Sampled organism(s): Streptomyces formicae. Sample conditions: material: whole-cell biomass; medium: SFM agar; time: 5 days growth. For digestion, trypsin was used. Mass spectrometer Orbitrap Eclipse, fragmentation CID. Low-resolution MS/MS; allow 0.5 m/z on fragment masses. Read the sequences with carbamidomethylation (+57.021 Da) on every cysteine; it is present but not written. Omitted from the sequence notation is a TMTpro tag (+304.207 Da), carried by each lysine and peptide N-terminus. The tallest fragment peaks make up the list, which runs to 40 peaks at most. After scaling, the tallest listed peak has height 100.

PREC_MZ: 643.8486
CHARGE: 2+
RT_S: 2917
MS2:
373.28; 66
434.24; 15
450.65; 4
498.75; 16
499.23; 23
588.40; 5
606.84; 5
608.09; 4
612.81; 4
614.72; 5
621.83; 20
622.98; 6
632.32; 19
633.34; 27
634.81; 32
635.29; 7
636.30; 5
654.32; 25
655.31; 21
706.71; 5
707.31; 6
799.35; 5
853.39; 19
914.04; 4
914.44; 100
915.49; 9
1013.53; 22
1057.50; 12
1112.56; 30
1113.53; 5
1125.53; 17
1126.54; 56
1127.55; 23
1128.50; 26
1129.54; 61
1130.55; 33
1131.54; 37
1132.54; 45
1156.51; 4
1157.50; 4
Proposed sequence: ETTYDVVR
How sure: secure, 99%
Lower-ranked matches: nothing close
Mods: only the fixed ones
Mass error: -1.0 ppm
Explained intensity: 40%
From protein: Imidazole glycerol phosphate synthase subunit HisF (hisF, A0ABY3WPF8)
Residues: 61-68
Protein's organism: Streptomyces formicae
Precursor neutral mass: 1285.683 Da
Peak labels:
- y3, 373.28
- y7, 853.39
- b1, 434.24
- b3, 636.30
- b4, 799.35
- b5, 914.44
- b6, 1013.53
- b7, 1112.56
- y5-H2O, 633.34
- p-H2O++, 634.81
- b5 M+1, 915.49
- b7 M+1, 1113.53